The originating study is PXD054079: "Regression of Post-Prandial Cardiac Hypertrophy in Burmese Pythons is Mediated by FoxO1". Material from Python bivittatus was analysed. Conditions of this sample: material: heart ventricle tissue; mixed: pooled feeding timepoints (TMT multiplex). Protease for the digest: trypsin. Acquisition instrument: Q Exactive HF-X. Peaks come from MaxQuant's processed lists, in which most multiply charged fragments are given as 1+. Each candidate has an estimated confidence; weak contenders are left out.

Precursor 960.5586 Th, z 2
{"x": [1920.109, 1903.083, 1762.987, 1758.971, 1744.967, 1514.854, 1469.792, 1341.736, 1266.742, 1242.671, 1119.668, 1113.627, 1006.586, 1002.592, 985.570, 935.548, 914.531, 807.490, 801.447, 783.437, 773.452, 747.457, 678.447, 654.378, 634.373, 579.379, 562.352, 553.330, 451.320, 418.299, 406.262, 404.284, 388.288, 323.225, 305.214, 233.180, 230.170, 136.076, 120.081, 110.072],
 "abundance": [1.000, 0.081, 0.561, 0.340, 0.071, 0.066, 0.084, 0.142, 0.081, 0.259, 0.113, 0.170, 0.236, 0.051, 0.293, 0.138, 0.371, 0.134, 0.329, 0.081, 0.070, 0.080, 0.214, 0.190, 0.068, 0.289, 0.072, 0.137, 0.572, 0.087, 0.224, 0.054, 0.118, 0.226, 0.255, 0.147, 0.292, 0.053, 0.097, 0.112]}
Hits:
- [TMTpro]-TFTFLAQEVQK[TMTpro]	99%
Modified residues: a TMTpro tag on the N-terminus and a TMTpro tag on K11
Formula: C77[13C]14H144N16[15N]4O24
Calculated mass: 1919.1013 Da
Precursor error: +0.7 ppm
Matched intensity: 71%
Cleavages seen: 10 of 10
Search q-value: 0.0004
Organism: Python bivittatus
Order not fixed by the main ion series: none
Peak assignments: F immonium = 120.081, intact tag = 305.214, b1 = 406.262, y1 = 451.320, b2 = 553.330, y2-17 = 562.352, y2 = 579.379, b3 = 654.378, y3 = 678.447, a4 = 773.452, b4-18 = 783.437, b4 = 801.447, y4 = 807.490, b5 = 914.531, y5 = 935.548, b6 = 985.570, y6 = 1006.586, b7 = 1113.627, y7 = 1119.668, b8 = 1242.671, y8 = 1266.742, b9 = 1341.736, b10 = 1469.792, y10 = 1514.854, precursor = 1920.109